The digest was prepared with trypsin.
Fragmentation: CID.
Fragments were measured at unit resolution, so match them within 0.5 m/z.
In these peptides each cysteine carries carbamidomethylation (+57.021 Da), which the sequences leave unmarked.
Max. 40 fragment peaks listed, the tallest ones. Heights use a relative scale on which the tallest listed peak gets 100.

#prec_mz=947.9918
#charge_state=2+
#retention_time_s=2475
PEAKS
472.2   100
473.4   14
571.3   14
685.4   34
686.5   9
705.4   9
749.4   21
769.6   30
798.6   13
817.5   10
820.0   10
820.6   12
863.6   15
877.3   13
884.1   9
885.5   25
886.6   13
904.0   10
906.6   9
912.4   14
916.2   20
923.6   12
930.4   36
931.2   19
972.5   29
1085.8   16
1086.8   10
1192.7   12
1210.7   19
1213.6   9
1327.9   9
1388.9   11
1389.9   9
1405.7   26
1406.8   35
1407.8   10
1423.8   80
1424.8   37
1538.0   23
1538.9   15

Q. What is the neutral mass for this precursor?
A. 1893.969 Da, which is the difference m/z − 1.00728 multiplied by 2.

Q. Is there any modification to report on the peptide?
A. None.

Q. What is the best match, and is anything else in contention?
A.
1. GAQTPLNQLSSINVPEAR - fairly confident

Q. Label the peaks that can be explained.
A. y4 = 472.2, y4+i = 473.4, y5 = 571.3, y6 = 685.4, y6+i = 686.5, y14^2 = 769.6, y7 = 798.6, y15^2 = 820.0, y16^2 = 884.1, y8 = 885.5, y8+i = 886.6, b9-17 = 906.6, b9 = 923.6, y9 = 972.5, y10 = 1085.8, y10+i = 1086.8, b12-18 = 1192.7, b12 = 1210.7, y11 = 1213.6, y12 = 1327.9, b14-18 = 1405.7, b14-17 = 1406.8, b14-17+i = 1407.8, b14 = 1423.8, b14+i = 1424.8, y14 = 1538.0, y14+i = 1538.9

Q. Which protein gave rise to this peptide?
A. Ribosome-recycling factor (frr, P81101), residues 46 to 63.

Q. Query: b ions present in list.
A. b9, b12 and b14.

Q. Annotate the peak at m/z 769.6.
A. m/z 769.6 represents y14^2, namely the last 14 residues (PLNQLSSINVPEAR), charge 2+.

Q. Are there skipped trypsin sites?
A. None.